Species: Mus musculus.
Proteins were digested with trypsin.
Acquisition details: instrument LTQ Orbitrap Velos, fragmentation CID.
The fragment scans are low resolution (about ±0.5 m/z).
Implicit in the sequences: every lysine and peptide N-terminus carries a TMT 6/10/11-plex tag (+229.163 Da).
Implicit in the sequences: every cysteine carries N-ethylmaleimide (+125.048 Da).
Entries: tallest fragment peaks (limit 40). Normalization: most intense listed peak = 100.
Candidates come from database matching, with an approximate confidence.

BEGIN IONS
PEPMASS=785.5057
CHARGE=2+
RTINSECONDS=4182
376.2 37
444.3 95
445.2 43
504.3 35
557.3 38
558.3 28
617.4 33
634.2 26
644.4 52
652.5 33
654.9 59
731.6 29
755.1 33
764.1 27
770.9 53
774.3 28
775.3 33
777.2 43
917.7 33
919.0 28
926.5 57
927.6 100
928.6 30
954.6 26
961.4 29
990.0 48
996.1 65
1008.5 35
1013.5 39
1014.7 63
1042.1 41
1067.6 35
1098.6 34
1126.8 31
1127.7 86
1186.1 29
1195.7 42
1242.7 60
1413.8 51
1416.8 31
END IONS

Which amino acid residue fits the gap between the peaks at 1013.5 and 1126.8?
Gap of 113.3 observed, consistent with residue mass 113.1 for leucine or isoleucine (L/I).

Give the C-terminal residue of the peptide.
Lysine (K)

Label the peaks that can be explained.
{"b2+": 444.3, "y6+": 926.5, "b4+": 644.4, "y7+": 1013.5, "b3+": 557.3, "y1+": 376.2, "y2+": 504.3, "y3+": 617.4, "y8+": 1126.8}

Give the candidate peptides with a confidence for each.
- VDISPVLLQK, probability 99%

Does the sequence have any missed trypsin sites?
It has none.

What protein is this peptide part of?
Double-strand break repair protein MRE11 (Mre11, Q61216), residues 162 to 171.

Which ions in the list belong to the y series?
y1, y2, y3, y6, y7 and y8.

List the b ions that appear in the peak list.
b2, b3 and b4.